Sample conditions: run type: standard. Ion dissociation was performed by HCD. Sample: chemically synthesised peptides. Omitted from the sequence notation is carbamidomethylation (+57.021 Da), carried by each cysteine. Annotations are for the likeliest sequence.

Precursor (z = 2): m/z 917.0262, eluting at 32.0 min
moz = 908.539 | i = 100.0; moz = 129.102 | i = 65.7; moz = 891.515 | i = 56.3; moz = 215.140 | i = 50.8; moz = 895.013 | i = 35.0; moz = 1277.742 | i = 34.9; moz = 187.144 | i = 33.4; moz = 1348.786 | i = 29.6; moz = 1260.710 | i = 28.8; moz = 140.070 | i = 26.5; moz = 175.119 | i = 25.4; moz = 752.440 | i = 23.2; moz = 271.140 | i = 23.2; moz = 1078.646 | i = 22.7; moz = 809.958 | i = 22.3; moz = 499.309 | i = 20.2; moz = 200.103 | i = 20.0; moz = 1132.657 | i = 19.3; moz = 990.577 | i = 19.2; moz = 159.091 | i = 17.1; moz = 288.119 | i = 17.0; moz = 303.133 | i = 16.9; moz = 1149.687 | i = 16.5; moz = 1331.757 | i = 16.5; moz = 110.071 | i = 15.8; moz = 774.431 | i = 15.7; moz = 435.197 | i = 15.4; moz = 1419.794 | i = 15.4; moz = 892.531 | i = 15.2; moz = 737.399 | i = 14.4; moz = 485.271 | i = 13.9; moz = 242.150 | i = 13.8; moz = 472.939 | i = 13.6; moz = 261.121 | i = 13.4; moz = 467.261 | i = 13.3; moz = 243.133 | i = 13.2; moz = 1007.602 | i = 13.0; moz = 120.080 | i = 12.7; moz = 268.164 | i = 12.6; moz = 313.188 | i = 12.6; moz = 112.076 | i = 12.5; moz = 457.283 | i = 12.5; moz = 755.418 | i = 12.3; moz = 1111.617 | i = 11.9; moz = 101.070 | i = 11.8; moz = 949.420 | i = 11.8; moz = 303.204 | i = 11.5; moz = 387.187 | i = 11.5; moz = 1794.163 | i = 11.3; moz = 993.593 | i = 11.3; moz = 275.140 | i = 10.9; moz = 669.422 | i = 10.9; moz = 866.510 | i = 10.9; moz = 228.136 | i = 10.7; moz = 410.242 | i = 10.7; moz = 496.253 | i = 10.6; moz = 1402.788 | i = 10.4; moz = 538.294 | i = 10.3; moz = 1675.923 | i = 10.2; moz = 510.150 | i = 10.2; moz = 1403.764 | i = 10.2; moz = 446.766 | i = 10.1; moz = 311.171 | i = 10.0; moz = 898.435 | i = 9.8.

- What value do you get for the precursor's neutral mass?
  First m/z − 1.00728, then × 2: 1832.038 Da.

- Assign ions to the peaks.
  y1 (175.119), y4 (499.309), y6 (669.422), y9 (908.539), y10 (1007.602), y11 (1078.646), y12 (1149.687), y14 (1277.742), y15 (1348.786), y16 (1419.794), y17^2 (774.431), y18^2 (809.958), y19^2 (866.510), b2 (215.140), b5 (485.271), b9 (755.418), y9-NH3 (891.515), y10-NH3 (990.577), y12-NH3 (1132.657), y14-NH3 (1260.710), y15-NH3 (1331.757), y16-NH3 (1402.788), b3-H2O (268.164), b5-H2O (467.261), b6-H2O (538.294), b9-H2O (737.399), a2 (187.144), internal-AQ (200.103), internal-AAV (242.150), internal-AQA (271.140), internal-PAAA (311.171), internal-LAQ (313.188), internal-PAAAV (410.242), Imm-Q (101.070)

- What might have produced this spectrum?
  #1 TLAQAAGAAAVPAAAVPRAR (confidence 99%)